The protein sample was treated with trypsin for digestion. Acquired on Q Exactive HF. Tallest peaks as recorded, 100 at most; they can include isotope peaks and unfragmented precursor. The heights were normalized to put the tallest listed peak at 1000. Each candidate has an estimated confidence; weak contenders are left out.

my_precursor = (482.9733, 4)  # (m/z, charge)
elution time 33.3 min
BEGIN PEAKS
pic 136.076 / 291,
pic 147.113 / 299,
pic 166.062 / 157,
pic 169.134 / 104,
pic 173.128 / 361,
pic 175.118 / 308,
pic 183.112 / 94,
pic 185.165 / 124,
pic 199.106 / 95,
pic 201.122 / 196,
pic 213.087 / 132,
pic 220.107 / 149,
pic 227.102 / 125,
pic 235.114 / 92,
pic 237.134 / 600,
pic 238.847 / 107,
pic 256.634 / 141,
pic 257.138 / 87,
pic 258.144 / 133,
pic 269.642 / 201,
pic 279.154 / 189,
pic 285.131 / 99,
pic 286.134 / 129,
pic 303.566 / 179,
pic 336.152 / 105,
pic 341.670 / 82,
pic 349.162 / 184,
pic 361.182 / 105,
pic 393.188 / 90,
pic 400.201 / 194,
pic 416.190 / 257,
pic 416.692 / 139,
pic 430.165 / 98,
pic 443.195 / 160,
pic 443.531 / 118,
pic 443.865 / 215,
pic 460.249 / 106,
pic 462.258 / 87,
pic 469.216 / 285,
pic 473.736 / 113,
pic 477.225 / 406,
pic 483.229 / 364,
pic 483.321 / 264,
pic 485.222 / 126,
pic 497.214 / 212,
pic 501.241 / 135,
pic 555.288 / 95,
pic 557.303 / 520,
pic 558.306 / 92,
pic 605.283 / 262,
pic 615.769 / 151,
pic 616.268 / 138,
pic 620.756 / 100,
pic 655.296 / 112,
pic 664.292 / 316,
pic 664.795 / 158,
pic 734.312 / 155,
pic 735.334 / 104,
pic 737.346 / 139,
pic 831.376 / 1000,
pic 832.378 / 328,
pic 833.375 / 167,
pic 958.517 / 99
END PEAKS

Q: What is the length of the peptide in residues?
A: 17 residues.

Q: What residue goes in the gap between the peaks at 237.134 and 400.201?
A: The gap amounts to 163.067; the matching residue is tyrosine (Y) at residue mass 163.063.

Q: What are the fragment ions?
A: 175.118 (y1), 349.162 (y2), 477.225 (y4), 605.283 (y6), 734.312 (y7), 831.376 (y8), 416.190 (y8 2+), 615.769 (y11 2+), 664.292 (y12 2+), 443.195 (y12 3+), 237.134 (b2), 400.201 (b3), 501.241 (b4), 655.296 (y12-H2O 2+), 199.106 (int(TP)), 213.087 (int(PD)), 227.102 (int(PE)), 257.138 (int(FH-CO)), 285.131 (int(FH)), 497.214 (int(PDFH)), 136.076 (imm. Y), 416.692 (y8 2+ iso1), 443.531 (y12 3+ iso1), 616.268 (y11 2+ iso1), 664.795 (y12 2+ iso1), 832.378 (y8 iso1), 833.375 (y8 iso2)

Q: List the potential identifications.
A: VHYTTPDFHPEGAGAC[Propionamide]R 0.99

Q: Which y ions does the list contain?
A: y1, y2, y4, y6, y7, y8, y11 and y12.

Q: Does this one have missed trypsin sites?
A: There are none.

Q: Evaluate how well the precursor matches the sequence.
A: The error is +0.3 ppm, given a calculated m/z of 482.9732.

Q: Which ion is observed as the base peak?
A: The ion at m/z 831.376 is y8, corresponding to the last 8 residues (PEGAGACR), charge 1+.